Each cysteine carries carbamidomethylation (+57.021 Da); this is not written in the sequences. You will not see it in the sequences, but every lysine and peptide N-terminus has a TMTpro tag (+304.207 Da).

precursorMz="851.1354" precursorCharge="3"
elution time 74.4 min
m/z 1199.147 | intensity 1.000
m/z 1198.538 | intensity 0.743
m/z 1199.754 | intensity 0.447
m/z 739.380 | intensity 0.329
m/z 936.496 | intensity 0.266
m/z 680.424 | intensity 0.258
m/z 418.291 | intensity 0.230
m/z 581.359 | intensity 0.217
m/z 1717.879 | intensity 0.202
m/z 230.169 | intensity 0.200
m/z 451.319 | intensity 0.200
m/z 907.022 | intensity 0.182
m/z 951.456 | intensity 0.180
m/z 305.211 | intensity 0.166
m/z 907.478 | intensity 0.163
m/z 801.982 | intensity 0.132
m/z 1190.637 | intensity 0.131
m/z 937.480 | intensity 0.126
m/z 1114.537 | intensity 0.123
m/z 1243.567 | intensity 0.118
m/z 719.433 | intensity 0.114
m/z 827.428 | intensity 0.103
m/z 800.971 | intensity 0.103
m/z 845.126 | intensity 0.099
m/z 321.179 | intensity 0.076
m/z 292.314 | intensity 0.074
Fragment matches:
tag ion 305.21
b1 418.29
b2 581.36
b3 680.42
b7^2+ 719.43
y6 739.38
b8^2+ 800.97
parent-H2O^3+ 845.13
b10^2+ 907.02
y13^2+ 936.50
y8 951.46
y9 1114.54
y10 1243.57
Likeliest peptide: LYVPVKEYPDFNFVGR
Match probability: 90%
Mods: only the fixed ones; Explained intensity: 40%; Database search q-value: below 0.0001; Measured neutral mass: 2550.384 Da

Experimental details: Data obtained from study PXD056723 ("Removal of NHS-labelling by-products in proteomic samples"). Organisms in this study: Homo sapiens and Bos taurus. Peptides were produced with trypsin as the protease. The mass spectrometer used was Orbitrap Ascend, with HCD as the fragmentation method.